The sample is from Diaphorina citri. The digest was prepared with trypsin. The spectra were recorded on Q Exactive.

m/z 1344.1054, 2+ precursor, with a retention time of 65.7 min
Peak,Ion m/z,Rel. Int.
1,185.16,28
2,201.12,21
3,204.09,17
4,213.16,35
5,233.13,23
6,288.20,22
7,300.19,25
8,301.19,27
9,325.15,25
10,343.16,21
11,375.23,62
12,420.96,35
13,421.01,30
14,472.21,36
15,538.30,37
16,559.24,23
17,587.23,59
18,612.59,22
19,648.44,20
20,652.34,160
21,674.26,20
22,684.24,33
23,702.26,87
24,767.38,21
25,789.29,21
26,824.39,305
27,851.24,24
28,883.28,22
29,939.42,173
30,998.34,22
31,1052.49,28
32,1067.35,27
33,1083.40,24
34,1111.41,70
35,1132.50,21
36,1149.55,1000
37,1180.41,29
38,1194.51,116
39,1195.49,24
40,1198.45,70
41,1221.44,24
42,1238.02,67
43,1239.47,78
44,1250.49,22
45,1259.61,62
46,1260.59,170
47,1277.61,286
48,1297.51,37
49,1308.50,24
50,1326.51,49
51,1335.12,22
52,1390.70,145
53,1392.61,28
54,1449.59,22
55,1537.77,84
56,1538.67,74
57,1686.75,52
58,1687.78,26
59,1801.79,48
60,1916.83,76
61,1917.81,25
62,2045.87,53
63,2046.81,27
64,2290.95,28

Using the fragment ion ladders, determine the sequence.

The uncharged mass of the precursor at m/z 1344.1054 (2+) is 2686.196 Da.

The y ladder begins at 19.018 (water plus a proton) and is read from the C-terminus:
y2 288.20: +269.18 = a gap, perhaps L/I + R
y3 375.23: +87.03 = S
y4 538.30: +163.07 = Y
y5 652.34: +114.04 = N
y6 767.38: +115.04 = D
y7 824.39: +57.01 = G
y8 939.42: +115.03 = D
y9 1052.49: +113.07 = L/I
y10 1149.55: +97.06 = P
y11 1277.61: +128.06 = Q
y12 1390.70: +113.09 = L/I
y13 1537.77: +147.07 = F
y14 1686.75: +148.98 = C(+45.99)
y15 1801.79: +115.04 = D
y16 1916.83: +115.04 = D
y17 2045.87: +129.04 = E
Spacing between the final y ion and MH+: 641.33 = a gap (residues unknown)

b ions: N-terminus first, starting mass one proton (1.007):
b2 213.16: +212.15 = a gap, perhaps L/I + V
b3 300.19: +87.03 = S
b? 1297.51: +997.32 = a gap (residues unknown)
b? 1538.67: +241.16 = a gap, perhaps K + L/I, or L/I + Q

From b 300.19, y 2045.87 and the neutral mass: 342.15 = a gap (residues unknown)

These singly charged ions give only part of the sequence: [gap 212.15]S[gap 342.15]EDDC(mmts)FLQPLDGDNYS[gap 269.18]. L is written for L/I.

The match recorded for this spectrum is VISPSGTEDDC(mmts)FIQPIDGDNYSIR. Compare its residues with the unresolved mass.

212.15 = VI (calculated 212.152)
342.15 = PSGT (calculated 342.154)
269.18 = IR (calculated 269.185)
Its calculated mass is 2686.189 Da, and the precursor gives 2686.196.

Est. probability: 99%
Peak annotations: 185.16 [a2], 201.12 [int. IS], 213.16 [b2], 288.20 [y2], 300.19 [b3], 343.16 [int. PSGT], 375.23 [y3], 472.21 [int. PSGTE], 538.30 [y4], 587.23 [int. PSGTED], 652.34 [y5], 767.38 [y6], 824.39 [y7], 939.42 [y8], 1052.49 [y9], 1149.55 [y10], 1194.51 [y21^2], 1238.02 [y22^2], 1259.61 [y11-18], 1260.59 [y11-17], 1277.61 [y11], 1297.51 [b12], 1335.12 [precursor-18^2], 1390.70 [y12], 1537.77 [y13], 1538.67 [b14], 1686.75 [y14], 1801.79 [y15], 1916.83 [y16], 2045.87 [y17], 2290.95 [y20]